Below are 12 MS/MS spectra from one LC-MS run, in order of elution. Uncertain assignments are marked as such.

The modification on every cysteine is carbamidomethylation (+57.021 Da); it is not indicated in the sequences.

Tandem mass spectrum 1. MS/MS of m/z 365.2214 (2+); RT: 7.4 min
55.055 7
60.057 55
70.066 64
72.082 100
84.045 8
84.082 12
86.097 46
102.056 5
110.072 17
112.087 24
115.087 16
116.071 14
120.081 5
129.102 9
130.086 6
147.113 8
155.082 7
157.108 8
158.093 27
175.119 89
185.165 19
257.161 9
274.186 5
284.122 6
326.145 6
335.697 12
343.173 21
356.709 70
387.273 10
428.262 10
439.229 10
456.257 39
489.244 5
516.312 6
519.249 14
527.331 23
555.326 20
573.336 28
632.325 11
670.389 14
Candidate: QKAAGVR, probability 80%
Neutral mass: 728.428 Da
Fragment assignments: 175.119 = y1, 274.186 = y2, 257.161 = b2, 456.257 = b5, 555.326 = b6, 157.108 = y1-H2O, 158.093 = y1-NH3, 439.229 = b5-NH3, 428.262 = a5, 527.331 = a6, 356.709 = prec-NH3²⁺, 72.082 = V immonium, 84.045 = Q-NH3 immonium, 84.082 = K-NH3 immonium, 112.087 = R-NH3 immonium

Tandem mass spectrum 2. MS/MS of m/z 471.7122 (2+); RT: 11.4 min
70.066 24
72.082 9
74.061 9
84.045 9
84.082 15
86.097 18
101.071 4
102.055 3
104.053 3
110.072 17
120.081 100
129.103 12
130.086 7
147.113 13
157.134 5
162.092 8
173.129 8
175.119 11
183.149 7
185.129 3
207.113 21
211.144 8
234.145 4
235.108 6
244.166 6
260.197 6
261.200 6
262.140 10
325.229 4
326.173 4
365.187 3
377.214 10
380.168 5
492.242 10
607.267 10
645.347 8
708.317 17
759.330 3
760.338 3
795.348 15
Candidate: FSTDDTTR, probability 99%
Matched intensity: 47%; Bonds covered: 6 of 7; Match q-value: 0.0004; Neutral mass: 941.410 Da
Fragment assignments: 175.119 = y1, 377.214 = y3, 492.242 = y4, 607.267 = y5, 708.317 = y6, 795.348 = y7, 235.108 = b2, 207.113 = a2, 74.061 = T immonium, 120.081 = F immonium

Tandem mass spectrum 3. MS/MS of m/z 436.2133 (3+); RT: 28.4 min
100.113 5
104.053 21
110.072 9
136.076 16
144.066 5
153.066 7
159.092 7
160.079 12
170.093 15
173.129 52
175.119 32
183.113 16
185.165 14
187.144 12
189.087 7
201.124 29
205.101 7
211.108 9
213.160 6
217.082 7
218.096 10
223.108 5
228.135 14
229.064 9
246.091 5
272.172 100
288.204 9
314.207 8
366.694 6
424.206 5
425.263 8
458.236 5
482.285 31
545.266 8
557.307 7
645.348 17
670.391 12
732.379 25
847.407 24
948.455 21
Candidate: LNMTDSYGHIR, probability 99%
Matched intensity: 40%; Bonds covered: 9 of 10; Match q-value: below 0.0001; Neutral mass: 1305.618 Da
Fragment assignments: 175.119 = y1, 288.204 = y2, 425.263 = y3, 482.285 = y4, 645.348 = y5, 732.379 = y6, 366.694 = y6²⁺, 847.407 = y7, 424.206 = y7²⁺, 948.455 = y8, 228.135 = b2, 211.108 = b2-NH3, 104.053 = M immonium, 110.072 = H immonium, 136.076 = Y immonium
Likely interfering peptide: SLLVADPR [z=2] - 201.124 = b2, 272.172 = y2, 314.207 = b3, 458.236 = y4, 557.307 = y5, 670.391 = y6

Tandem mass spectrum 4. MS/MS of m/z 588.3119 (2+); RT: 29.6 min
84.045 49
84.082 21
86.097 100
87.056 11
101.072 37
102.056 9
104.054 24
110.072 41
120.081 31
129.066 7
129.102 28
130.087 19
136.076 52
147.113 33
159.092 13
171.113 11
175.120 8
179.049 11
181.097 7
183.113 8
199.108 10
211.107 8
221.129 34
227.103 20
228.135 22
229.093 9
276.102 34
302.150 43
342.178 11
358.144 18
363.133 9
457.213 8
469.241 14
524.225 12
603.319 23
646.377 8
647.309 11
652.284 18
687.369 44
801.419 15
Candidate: INNFPSENLK, probability 90%
Matched intensity: 44%; Bonds covered: 4 of 9; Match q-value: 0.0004; Neutral mass: 1174.609 Da
Fragment assignments: 147.113 = y1, 687.369 = y6, 228.135 = b2, 342.178 = b3, 129.102 = y1-H2O, 130.087 = y1-NH3, 211.107 = b2-NH3, 84.045 = E-H2O immonium, 84.082 = K-NH3 immonium, 86.097 = L/I immonium, 87.056 = N immonium, 102.056 = E immonium, 120.081 = F immonium

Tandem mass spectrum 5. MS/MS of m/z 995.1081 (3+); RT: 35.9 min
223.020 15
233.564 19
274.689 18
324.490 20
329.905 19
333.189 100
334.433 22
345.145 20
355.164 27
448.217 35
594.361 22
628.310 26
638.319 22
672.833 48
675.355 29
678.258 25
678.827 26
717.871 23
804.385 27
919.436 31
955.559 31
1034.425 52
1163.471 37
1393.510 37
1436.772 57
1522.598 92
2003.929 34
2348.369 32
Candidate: APQEPRPELENTVEDDEDDEQVDGTR, probability 90%
Matched intensity: 51%; Bonds covered: 8 of 25; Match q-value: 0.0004; Neutral mass: 2982.302 Da
Fragment assignments: 333.189 = y3, 448.217 = y4, 675.355 = y6, 804.385 = y7, 1034.425 = y9, 1163.471 = y10, 1393.510 = y12, 1522.598 = y13, 672.833 = b12-H2O²⁺, 355.164 = internal-PQE

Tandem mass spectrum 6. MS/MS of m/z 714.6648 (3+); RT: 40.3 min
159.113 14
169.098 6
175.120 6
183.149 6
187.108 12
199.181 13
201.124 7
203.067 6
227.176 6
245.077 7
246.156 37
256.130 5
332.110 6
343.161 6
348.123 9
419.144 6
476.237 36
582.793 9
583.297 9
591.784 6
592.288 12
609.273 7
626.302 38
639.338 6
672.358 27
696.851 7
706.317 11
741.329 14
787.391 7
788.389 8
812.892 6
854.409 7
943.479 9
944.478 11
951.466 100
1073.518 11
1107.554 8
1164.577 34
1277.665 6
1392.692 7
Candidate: VSSDETMDIGGVPLDHQDAR, probability 99%
Matched intensity: 78%; Bonds covered: 12 of 19; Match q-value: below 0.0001; Neutral mass: 2140.973 Da
Fragment assignments: 175.120 = y1, 246.156 = y2, 626.302 = y5, 741.329 = y6, 854.409 = y7, 951.466 = y8, 476.237 = y8²⁺, 1107.554 = y10, 1164.577 = y11, 582.793 = y11²⁺, 1277.665 = y12, 639.338 = y12²⁺, 1392.692 = y13, 696.851 = y13²⁺, 812.892 = y15²⁺, 187.108 = b2, 609.273 = y5-NH3, 169.098 = b2-H2O, 256.130 = b3-H2O, 159.113 = a2, 203.067 = internal-SD, 245.077 = internal-DE, 332.110 = internal-SDE, 343.161 = internal-DIGG, 348.123 = internal-TMD, 419.144 = internal-SSDE, 706.317 = internal-PLDHQD, 583.297 = y11²⁺ isotope

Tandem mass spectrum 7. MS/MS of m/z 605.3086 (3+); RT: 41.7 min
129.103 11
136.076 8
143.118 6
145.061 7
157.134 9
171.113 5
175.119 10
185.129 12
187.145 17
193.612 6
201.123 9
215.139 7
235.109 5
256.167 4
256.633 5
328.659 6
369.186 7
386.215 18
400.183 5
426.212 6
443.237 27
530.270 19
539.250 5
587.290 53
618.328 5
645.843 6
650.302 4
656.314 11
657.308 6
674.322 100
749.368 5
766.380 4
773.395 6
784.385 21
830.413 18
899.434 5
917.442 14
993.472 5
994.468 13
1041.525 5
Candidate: LAAENGLDLSGVSGSGPGGR, probability 99%
Matched intensity: 82%; Bonds covered: 12 of 19; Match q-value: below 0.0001; Neutral mass: 1812.904 Da
Fragment assignments: 175.119 = y1, 386.215 = y4, 193.612 = y4²⁺, 443.237 = y5, 530.270 = y6, 587.290 = y7, 674.322 = y8, 773.395 = y9, 830.413 = y10, 917.442 = y11, 185.129 = b2, 256.167 = b3, 784.385 = b8, 1041.525 = b11, 369.186 = y4-NH3, 426.212 = y5-NH3, 256.633 = y6-H2O²⁺, 656.314 = y8-H2O, 328.659 = y8-H2O²⁺, 899.434 = y11-H2O, 539.250 = b6-NH3, 766.380 = b8-H2O, 157.134 = a2, 143.118 = internal-GL-CO, 145.061 = internal-SG, 171.113 = internal-GL, 201.123 = internal-LS, 400.183 = internal-NGLD

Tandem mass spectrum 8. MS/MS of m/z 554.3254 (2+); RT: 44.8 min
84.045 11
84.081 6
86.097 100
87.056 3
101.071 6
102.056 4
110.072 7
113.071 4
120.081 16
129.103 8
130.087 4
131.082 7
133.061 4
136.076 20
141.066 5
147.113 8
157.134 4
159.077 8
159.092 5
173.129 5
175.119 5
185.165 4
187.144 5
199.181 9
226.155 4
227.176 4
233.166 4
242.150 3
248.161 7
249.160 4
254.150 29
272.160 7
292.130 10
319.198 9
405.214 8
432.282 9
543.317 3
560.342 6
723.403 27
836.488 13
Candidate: GTLLYQLATK, probability 99%
Matched intensity: 81%; Bonds covered: 8 of 9; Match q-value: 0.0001; Neutral mass: 1106.636 Da
Fragment assignments: 147.113 = y1, 248.161 = y2, 319.198 = y3, 432.282 = y4, 560.342 = y5, 723.403 = y6, 836.488 = y7, 159.077 = b2, 272.160 = b3, 129.103 = y1-H2O, 130.087 = y1-NH3, 543.317 = y5-NH3, 141.066 = b2-H2O, 254.150 = b3-H2O, 131.082 = a2, 199.181 = internal-LL-CO, 227.176 = internal-LL, 242.150 = internal-QL, 292.130 = internal-YQ, 405.214 = internal-LYQ, 84.045 = Q-NH3 immonium, 84.081 = K-NH3 immonium, 86.097 = L/I immonium, 101.071 = Q immonium, 136.076 = Y immonium

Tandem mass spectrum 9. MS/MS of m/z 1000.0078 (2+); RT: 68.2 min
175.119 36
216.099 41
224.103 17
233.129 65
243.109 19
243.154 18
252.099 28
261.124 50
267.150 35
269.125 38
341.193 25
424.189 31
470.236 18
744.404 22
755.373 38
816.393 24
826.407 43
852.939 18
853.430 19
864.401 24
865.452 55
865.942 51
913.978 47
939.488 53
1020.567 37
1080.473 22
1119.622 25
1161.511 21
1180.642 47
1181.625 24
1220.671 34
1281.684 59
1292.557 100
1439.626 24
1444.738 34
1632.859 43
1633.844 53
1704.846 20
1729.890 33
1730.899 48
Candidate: FFPYYTGAILAGIDEHGK, probability 99%
Matched intensity: 29%; Bonds covered: 9 of 17; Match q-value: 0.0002; Neutral mass: 1998.001 Da
Fragment assignments: 341.193 = y3, 470.236 = y4, 755.373 = y7, 826.407 = y8, 939.488 = y9, 1180.642 = y12, 1281.684 = y13, 1444.738 = y14, 1704.846 = y16, 852.939 = y16²⁺, 267.150 = a2, 424.189 = internal-PYY

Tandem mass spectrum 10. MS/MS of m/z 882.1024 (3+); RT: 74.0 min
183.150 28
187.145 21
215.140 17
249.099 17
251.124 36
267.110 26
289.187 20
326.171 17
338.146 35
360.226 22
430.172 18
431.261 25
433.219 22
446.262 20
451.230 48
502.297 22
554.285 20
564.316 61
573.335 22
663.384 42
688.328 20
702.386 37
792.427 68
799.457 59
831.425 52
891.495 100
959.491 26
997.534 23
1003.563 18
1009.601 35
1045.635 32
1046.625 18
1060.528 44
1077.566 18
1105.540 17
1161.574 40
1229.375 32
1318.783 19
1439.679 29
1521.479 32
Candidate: EHALIVEVWQDYTTQEEAAAAAAK, probability 99%
Matched intensity: 63%; Bonds covered: 19 of 23; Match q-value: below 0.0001; Neutral mass: 2643.285 Da
Fragment assignments: 289.187 = y3, 360.226 = y4, 431.261 = y5, 502.297 = y6, 573.335 = y7, 702.386 = y8, 831.425 = y9, 959.491 = y10, 1060.528 = y11, 1161.574 = y12, 1439.679 = y14, 267.110 = b2, 338.146 = b3, 451.230 = b4, 564.316 = b5, 663.384 = b6, 792.427 = b7, 891.495 = b8, 1077.566 = b9, 249.099 = b2-H2O, 433.219 = b4-H2O, 430.172 = internal-WQD

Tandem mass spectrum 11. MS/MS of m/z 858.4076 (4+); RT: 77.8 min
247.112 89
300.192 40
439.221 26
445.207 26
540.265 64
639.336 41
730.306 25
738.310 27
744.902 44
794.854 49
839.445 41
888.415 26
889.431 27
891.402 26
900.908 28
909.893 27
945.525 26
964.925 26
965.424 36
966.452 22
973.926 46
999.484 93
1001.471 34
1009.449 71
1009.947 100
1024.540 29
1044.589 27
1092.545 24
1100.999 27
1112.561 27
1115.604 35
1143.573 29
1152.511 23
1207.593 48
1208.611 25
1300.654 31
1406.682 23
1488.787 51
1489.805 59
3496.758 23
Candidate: EADTQQDHNLHDAIQTEALSTLCSIVTYEK, probability 90%
Matched intensity: 52%; Bonds covered: 12 of 29; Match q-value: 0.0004; Neutral mass: 3429.601 Da
Fragment assignments: 439.221 = y3, 540.265 = y4, 639.336 = y5, 839.445 = y7, 999.484 = y8, 1112.561 = y9, 1300.654 = y11, 1152.511 = b10, 738.310 = b13²⁺, 794.854 = b14²⁺, 973.926 = b17²⁺, 1009.449 = b18²⁺, 900.908 = b16-NH3²⁺, 964.925 = b17-H2O²⁺, 965.424 = b17-NH3²⁺, 1100.999 = b20-NH3²⁺, 300.192 = internal-SIV, 1009.947 = b18²⁺ isotope

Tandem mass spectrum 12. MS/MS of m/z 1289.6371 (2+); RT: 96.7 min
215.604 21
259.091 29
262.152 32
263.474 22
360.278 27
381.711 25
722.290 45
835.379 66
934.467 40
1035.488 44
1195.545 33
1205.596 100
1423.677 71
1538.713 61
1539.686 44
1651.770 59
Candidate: TLEEVNQLLDSMGLTVLSEEDSR, probability 90%
Matched intensity: 70%; Bonds covered: 8 of 22; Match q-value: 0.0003; Neutral mass: 2577.260 Da
Fragment assignments: 262.152 = y2, 722.290 = y6, 835.379 = y7, 1035.488 = y9, 1205.596 = y11, 1423.677 = y13, 1538.713 = y14, 1651.770 = y15, 259.091 = internal-EE

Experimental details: Apparently 1 µg total protein injected on a Q Exactive with a 12 cm column at room temperature; acetic acid may have been used in extraction. Digested with trypsin. Peptides were fragmented with HCD.